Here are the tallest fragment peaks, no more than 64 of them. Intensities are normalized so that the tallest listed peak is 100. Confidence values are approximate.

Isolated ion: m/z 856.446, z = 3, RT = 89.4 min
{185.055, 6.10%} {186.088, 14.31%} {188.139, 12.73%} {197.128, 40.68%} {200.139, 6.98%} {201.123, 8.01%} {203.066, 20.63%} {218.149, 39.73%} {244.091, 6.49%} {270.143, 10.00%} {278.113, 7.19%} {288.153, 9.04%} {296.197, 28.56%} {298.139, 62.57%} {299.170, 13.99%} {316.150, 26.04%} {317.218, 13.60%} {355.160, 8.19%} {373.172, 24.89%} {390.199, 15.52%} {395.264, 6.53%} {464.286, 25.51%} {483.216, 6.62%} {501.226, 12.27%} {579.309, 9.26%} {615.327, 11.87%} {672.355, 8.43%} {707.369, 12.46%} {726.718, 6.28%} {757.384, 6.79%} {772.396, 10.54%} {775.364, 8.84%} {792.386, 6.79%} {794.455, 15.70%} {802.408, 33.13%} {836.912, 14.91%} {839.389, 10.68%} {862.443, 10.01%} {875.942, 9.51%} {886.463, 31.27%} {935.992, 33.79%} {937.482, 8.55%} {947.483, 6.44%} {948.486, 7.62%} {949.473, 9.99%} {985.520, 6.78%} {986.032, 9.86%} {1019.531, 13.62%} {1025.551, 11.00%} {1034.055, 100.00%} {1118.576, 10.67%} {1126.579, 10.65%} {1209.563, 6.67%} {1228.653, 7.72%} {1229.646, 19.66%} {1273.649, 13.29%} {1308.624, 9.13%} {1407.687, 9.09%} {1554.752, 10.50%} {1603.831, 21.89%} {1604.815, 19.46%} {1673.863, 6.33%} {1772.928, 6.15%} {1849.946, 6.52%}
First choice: DSLGQPVVVENRPGAGGNLGADFVAK [99%]
Modified residues: none; Molecular formula: C111H179N33O37; Calculated monoisotopic mass: 2566.3140 Da; Explained intensity: 64%; Taxon: Cupriavidus metallidurans; Neutral mass: 2566.316 Da
Peak identities: 185.055 b2-18; 186.088 internal GQ; 197.128 internal PV; 200.139 y2-18; 201.123 y2-17; 203.066 b2; 218.149 y2; 244.091 internal EN; 288.153 a3; 296.197 internal PVV; 298.139 b3-18; 299.170 internal LGQ; 316.150 b3; 317.218 y3; 355.160 b4-18; 373.172 b4; 395.264 internal PVVV; 464.286 y4; 483.216 b5-18; 501.226 b5; 579.309 y5; 707.369 y7; 772.396 y16^2; 836.912 y17^2; 886.463 y18^2; 935.992 y19^2; 985.520 y20^2; 1025.551 y21-17^2; 1034.055 y21^2; 1126.579 y23^2; 1273.649 y14

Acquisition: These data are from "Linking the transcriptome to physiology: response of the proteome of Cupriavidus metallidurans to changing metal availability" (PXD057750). Species sampled: Cupriavidus metallidurans CH34. Conditions of this sample: medium: Tris-buffered mineral salt medium with sodium gluconate. enzyme=trypsin. Spectra from Orbitrap Exploris 480, fragmentation method HCD.